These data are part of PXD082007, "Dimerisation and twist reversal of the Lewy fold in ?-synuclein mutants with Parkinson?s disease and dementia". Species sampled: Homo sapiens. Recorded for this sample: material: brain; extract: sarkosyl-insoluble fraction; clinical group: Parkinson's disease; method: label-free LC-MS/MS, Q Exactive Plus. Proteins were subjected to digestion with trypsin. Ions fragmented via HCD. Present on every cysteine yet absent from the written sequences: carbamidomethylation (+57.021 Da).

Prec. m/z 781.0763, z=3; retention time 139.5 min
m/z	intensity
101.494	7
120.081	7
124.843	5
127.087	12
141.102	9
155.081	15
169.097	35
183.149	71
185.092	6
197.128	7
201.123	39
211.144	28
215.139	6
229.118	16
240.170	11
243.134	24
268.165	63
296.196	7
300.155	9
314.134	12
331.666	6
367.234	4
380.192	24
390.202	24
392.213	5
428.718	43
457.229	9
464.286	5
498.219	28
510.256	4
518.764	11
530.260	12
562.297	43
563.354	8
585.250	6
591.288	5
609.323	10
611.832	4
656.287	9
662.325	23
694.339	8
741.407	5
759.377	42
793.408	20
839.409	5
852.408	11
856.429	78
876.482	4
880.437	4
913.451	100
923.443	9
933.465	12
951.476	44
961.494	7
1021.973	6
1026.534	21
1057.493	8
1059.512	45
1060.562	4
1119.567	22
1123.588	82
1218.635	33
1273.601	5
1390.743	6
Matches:
1) ASPSPTDPVVPAVPIGPPPAGFRD (90%)
PTMs: none | Share of listed intensity explained: 76% | Backbone bonds with an ion: 10 of 23 | Protein's organism: Homo sapiens | Specificity: one end was not made by the enzyme | Residues whose order the peaks leave open: A1-D7, P8-V9, P11-A12, P19-D24
Fragment ions: 120.08 (Imm-F), 127.09 (int. GP-CO), 141.10 (int. PA-CO), 155.08 (int. GP), 169.10 (int. PA), 183.15 (int. PI-CO), 185.09 (int. SP), 197.13 (int. PV), 211.14 (int. PI), 268.17 (int. VPA), 296.20 (int. PVV), 314.13 (int. PTD), 331.67 (y6^2), 367.23 (int. VVPA), 380.19 (y7^2), 428.72 (y8^2), 457.23 (y9^2), 464.29 (int. PVVPA), 498.22 (int. PSPTD), 510.26 (int. PTDPV), 562.30 (y11^2), 563.35 (int. PVVPAV), 609.32 (int. PTDPVV), 611.83 (y12^2), 656.29 (b7), 662.33 (y6), 759.38 (y7), 839.41 (y8-NH3), 852.41 (b9), 856.43 (y8), 913.45 (y9), 933.47 (b10-H2O), 951.48 (b10), 1026.53 (y10), 1119.57 (b12), 1123.59 (y11), 1218.64 (b13), 1390.74 (y14)